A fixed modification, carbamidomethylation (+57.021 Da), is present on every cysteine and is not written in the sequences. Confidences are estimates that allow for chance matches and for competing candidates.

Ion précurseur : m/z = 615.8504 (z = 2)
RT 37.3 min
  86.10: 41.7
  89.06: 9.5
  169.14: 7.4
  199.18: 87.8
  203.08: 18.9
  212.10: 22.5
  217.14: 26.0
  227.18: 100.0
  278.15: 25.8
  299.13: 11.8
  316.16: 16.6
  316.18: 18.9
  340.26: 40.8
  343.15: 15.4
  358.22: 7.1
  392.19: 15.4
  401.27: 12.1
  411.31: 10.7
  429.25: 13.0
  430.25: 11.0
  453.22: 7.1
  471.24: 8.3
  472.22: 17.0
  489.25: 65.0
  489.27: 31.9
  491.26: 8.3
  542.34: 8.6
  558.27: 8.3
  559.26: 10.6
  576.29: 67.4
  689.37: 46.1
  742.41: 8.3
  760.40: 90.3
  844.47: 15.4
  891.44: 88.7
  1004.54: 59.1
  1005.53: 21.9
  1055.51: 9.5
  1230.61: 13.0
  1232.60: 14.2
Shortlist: {"LLIMALSPNMK": "confident"}
Elemental formula: C55H99N13O14S2; Calculated monoisotopic mass: 1229.6876 Da; Matched intensity: 75%; Order not fixed by the main ion series: M10-K11
Peak labels:
  86.10: 41.7 immonium L/I
  89.06: 9.5 ?
  169.14: 7.4 ?
  199.18: 87.8 a2
  203.08: 18.9 ?
  212.10: 22.5 ?
  217.14: 26.0 ?
  227.18: 100.0 b2
  278.15: 25.8 y2
  299.13: 11.8 int(SPN)
  316.16: 16.6 ?
  316.18: 18.9 ?
  340.26: 40.8 b3
  343.15: 15.4 int(PNM)
  358.22: 7.1 int(LIM)
  392.19: 15.4 y3
  401.27: 12.1 ?
  411.31: 10.7 ?
  429.25: 13.0 int(LIMA)
  430.25: 11.0 ?
  453.22: 7.1 ?
  471.24: 8.3 y4-H2O
  472.22: 17.0 y4-NH3
  489.25: 65.0 y4
  489.27: 31.9 ?
  491.26: 8.3 ?
  542.34: 8.6 b5
  558.27: 8.3 y5-H2O
  559.26: 10.6 y5-NH3
  576.29: 67.4 y5
  689.37: 46.1 y6
  742.41: 8.3 y7-H2O
  760.40: 90.3 y7
  844.47: 15.4 ?
  891.44: 88.7 y8
  1004.54: 59.1 y9
  1005.53: 21.9 ?
  1055.51: 9.5 ?
  1230.61: 13.0 ?
  1232.60: 14.2 ?

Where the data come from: The origin of the sample is Schistosoma haematobium. Recorded for this sample: run type: fraction series; strain: Egyptian strain; extract: OFFGEL fraction, trypsin digest; fraction: 23. Digest: trypsin. Acquisition instrument: TripleTOF 5600.